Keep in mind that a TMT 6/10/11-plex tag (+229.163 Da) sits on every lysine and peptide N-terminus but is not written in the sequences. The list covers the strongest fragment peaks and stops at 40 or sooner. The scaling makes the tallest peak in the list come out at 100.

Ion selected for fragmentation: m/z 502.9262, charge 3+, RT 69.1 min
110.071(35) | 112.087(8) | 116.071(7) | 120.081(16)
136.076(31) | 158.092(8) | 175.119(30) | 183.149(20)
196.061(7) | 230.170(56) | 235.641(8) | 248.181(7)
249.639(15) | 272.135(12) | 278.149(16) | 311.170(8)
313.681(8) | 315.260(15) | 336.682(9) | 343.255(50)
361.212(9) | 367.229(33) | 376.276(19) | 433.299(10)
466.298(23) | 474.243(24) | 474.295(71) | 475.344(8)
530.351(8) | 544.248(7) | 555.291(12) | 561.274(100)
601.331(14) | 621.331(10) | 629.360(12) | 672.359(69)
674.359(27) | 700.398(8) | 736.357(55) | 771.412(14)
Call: LMM[+15.9949]DPLSGQNR, 98%
Modified residues: oxidation on M3; Formula: C59[13C]4H108N17[15N]O20S2; Theoretical neutral mass: 1505.7533 Da; Matched intensity: 62%; Bonds covered: 8 of 10; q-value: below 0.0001; Protein match: Heterogeneous nuclear ribonucleoprotein R (HNRNPR, O43390); Protein positions: 196-206
Identified fragments: Imm-R-NH3 = 112.087, y1-NH3+ = 158.092, y1+ = 175.119, tag ion = 230.170, y2-NH3+ = 272.135, a1+ = 315.260, b1+ = 343.255, y4+ = 474.243, b2+ = 474.295, y5-NH3+ = 544.248, y5+ = 561.274, b3+ = 621.331, b4-CH4SO+ = 672.359, y6+ = 674.359, b4+ = 736.357, y7+ = 771.412

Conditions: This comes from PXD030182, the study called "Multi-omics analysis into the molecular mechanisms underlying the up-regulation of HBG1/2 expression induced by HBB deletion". Sample source (organism): Homo sapiens. FASP trypsin digestion, 6-plex TMT labelling, HPLC peptide fractionation, TiO2 phosphopeptide enrichment; nano-LC (EASY-nLC 1000) C18 gradient with formic acid/acetonitrile, Orbitrap Exploris 480, DDA top-15 HCD. Conditions of this sample: strain: HUDEP2; material: cells; mixed conditions: wild type and HBB knockout. The proteins underwent trypsin digestion. Fragment ions were generated by HCD.